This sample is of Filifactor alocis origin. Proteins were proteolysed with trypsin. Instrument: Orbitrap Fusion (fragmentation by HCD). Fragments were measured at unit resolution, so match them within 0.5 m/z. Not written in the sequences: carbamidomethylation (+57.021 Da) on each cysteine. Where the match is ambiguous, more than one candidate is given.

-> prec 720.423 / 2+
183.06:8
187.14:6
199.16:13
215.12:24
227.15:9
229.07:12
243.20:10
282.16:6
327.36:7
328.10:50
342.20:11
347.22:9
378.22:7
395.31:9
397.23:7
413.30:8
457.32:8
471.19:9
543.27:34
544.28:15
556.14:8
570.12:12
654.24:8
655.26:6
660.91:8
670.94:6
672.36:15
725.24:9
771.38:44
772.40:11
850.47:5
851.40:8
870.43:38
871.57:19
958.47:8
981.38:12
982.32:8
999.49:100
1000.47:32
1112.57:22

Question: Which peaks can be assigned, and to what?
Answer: [(347.22, "y3"), (543.27, "y5"), (672.36, "y6"), (771.38, "y7"), (870.43, "y8"), (999.49, "y9"), (1112.57, "y10"), (670.94, "y12²⁺"), (215.12, "b2"), (328.10, "b3"), (570.12, "b5"), (229.07, "y2-NH3"), (654.24, "y6-H2O"), (187.14, "a2"), (413.30, "a4"), (544.28, "y5 isotope"), (772.40, "y7 isotope"), (871.57, "y8 isotope"), (1000.47, "y9 isotope")]

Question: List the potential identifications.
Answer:
- VDLIEVVEPVTVK (0.99)

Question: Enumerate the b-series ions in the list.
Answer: b2, b3 and b5.